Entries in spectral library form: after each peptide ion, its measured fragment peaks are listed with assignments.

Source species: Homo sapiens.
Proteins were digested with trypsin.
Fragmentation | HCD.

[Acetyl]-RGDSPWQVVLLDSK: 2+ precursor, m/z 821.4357
110.071 -> 60
129.103 -> 372 = y1-H2O
130.087 -> 133 = y1-NH3
136.076 -> 86
147.113 -> 198 = y1
159.092 -> 66 = immonium W
171.113 -> 61
183.113 -> 64
198.124 -> 37
199.108 -> 75
199.123 -> 30 = b1
199.181 -> 58 = int(LL-CO)
200.140 -> 59 = int(QV-CO)
201.124 -> 33 = int(LD-CO)
203.104 -> 142
213.160 -> 36 = int(VL)
216.135 -> 244 = y2-H2O
227.176 -> 68 = int(LL)
228.134 -> 34 = int(QV)
229.118 -> 32 = int(LD)
231.098 -> 201
234.146 -> 1000 = y2
284.140 -> 60 = int(PW)
309.158 -> 80
313.187 -> 33
327.168 -> 105
331.161 -> 85 = y3-H2O
342.203 -> 65 = int(LLD)
349.173 -> 403 = y3
360.141 -> 115
371.170 -> 678 = b3
398.204 -> 90
412.199 -> 87 = int(PWQ)
435.202 -> 207 = b7^2
458.198 -> 220 = b4
459.211 -> 84
462.257 -> 291 = y4
484.735 -> 451 = b8^2
534.270 -> 172 = b9^2
555.252 -> 62 = b5
557.330 -> 30 = y5-H2O
575.342 -> 396 = y5
594.776 -> 30
663.315 -> 56
674.415 -> 171 = y6
713.344 -> 102
741.331 -> 166 = b6
773.475 -> 90 = y7
812.437 -> 129 = precursor-H2O^2
812.927 -> 95 = precursor-NH3^2
869.392 -> 521 = b7
940.466 -> 285 = a8
968.462 -> 575 = b8
1039.533 -> 282 = a9
1067.534 -> 530 = b9
1152.616 -> 151 = a10
1180.623 -> 350 = b10
1184.662 -> 35 = y10
1265.706 -> 156 = a11
1271.706 -> 84 = y11
1293.704 -> 207 = b11
1407.744 -> 32
1408.729 -> 573 = b12
1495.746 -> 68 = b13
Probability correct: 0.99